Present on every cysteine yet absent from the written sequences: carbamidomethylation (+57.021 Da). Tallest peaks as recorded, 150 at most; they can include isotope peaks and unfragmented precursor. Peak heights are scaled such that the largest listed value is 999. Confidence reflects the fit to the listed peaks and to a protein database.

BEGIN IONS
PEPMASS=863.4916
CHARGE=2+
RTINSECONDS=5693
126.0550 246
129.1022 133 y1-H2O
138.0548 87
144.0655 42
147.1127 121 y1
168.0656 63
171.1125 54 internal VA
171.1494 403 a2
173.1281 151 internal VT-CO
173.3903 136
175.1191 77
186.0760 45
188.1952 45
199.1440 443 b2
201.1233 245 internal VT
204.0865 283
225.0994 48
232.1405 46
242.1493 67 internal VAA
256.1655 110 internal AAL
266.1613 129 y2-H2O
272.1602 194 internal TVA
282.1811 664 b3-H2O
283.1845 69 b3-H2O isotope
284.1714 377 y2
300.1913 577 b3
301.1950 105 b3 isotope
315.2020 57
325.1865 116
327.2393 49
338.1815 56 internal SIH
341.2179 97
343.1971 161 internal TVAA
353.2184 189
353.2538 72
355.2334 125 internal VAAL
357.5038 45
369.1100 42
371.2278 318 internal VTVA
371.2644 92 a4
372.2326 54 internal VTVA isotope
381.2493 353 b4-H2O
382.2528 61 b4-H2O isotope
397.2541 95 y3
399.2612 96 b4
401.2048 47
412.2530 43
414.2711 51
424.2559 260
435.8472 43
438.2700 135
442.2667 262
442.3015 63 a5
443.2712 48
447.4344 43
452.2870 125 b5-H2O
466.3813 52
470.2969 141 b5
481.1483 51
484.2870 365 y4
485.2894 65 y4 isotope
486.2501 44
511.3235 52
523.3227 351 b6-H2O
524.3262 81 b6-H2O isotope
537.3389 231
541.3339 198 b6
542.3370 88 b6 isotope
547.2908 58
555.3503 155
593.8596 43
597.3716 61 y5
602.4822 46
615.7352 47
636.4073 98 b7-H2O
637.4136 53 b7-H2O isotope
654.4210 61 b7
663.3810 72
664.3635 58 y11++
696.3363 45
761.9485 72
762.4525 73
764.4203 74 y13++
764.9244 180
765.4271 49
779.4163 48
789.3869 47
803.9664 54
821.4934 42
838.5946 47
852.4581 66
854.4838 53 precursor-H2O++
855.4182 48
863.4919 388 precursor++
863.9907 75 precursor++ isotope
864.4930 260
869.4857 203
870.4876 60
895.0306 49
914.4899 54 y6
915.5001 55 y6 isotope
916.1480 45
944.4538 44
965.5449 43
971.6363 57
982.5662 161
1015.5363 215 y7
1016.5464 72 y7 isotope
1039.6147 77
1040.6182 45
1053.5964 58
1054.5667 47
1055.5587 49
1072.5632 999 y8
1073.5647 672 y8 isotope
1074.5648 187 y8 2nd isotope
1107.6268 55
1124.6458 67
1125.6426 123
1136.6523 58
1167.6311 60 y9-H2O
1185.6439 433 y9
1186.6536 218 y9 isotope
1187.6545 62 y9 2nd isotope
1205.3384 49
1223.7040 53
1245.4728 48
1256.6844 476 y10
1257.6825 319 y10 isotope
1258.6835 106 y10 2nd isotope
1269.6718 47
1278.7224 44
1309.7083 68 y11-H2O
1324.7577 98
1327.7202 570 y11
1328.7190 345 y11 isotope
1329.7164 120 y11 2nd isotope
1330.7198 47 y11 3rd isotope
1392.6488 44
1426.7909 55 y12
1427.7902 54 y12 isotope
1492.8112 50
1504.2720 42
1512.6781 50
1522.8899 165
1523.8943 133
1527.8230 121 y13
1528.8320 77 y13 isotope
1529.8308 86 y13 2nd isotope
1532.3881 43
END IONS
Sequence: VVTVAALGTN[HexNAc]ISIHK (strong, 85%)
Modifications: an N-acetylhexosamine on N10 | Elemental formula: C76H132N20O25 | Calculated mass: 1724.9673 Da | Error: +0.8 ppm | Explained intensity: 66% | Order taken from the database: none

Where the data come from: The sample was digested using trypsin. The peptide ions were fragmented by HCD; the mass spectrometer was Orbitrap Fusion.